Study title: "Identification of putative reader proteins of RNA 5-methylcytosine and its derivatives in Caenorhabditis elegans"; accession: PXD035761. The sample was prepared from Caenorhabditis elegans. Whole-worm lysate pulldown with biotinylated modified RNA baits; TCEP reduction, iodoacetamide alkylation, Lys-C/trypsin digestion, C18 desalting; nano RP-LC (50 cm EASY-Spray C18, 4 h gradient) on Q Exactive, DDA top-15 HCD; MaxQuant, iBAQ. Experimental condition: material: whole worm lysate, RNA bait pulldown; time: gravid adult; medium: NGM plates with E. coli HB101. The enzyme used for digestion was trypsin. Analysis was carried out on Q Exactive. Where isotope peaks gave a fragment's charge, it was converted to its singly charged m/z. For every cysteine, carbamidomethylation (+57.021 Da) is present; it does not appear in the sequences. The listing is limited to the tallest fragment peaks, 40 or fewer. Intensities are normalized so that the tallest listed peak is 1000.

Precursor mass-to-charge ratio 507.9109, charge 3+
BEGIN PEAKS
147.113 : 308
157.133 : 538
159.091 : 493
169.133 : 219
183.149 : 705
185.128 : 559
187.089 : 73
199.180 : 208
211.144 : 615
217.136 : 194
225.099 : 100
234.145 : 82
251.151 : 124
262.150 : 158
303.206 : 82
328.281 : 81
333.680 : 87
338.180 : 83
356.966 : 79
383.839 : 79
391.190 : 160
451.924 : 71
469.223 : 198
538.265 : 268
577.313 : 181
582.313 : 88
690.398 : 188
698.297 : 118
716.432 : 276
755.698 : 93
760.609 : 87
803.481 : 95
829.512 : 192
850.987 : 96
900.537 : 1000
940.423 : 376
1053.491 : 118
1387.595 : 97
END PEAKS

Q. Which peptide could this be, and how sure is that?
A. IMSHILECFESR - confident, 99%

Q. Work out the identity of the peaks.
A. 217.136: a2; 262.150: y2; 391.190: y3; 469.223: b4; 538.265: y4; 582.313: b5; 698.297: y5; 940.423: y7; 1053.491: y8

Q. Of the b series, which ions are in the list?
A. b4 and b5.

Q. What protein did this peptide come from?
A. Extracellular serine/threonine protein kinase CeFam20 (famk-1, Q9XTW2), residues 462 to 473.

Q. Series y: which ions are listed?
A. y2, y3, y4, y5, y7 and y8.

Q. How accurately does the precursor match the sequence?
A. From the calculated m/z, 507.9111, an error of -0.5 ppm follows.